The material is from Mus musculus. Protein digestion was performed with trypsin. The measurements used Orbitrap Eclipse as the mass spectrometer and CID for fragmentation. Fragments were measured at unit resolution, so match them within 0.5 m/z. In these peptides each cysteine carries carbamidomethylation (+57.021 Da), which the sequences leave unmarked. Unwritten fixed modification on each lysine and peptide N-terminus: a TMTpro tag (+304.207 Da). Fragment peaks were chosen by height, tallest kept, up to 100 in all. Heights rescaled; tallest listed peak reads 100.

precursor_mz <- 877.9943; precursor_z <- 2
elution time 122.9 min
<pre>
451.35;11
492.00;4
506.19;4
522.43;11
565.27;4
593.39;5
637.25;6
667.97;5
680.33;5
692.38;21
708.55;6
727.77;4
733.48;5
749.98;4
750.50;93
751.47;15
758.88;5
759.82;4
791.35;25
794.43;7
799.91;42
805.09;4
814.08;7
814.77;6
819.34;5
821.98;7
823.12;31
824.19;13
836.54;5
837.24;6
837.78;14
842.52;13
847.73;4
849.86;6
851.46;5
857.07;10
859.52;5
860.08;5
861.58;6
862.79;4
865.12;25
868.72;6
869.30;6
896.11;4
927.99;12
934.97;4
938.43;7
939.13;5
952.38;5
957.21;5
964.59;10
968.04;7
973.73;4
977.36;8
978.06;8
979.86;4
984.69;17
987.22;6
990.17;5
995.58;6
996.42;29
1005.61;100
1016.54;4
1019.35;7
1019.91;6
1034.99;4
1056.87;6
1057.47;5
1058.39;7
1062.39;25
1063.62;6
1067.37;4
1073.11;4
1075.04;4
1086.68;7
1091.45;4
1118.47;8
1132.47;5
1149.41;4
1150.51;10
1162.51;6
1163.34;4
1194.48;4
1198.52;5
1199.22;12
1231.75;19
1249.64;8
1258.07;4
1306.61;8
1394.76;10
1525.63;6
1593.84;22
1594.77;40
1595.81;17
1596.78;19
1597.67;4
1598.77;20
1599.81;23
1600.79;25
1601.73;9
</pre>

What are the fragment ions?
- y4, 637.25
- y5, 750.50
- y7, 964.59
- y10, 1249.64
- y11, 1306.61
- b4, 593.39
- b5, 692.38
- b6, 791.35
- b8, 1005.61
- b10, 1231.75
- b11, 1394.76
- y5-NH3, 733.48
- a4, 565.27
- y5 isotope, 751.47

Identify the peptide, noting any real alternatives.
GSGSVVVDLLYWR (0.99)

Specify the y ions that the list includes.
y4, y5, y7, y10 and y11.

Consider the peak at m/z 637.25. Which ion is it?
m/z 637.25 represents y4, namely the last 4 residues (LYWR), charge 1+.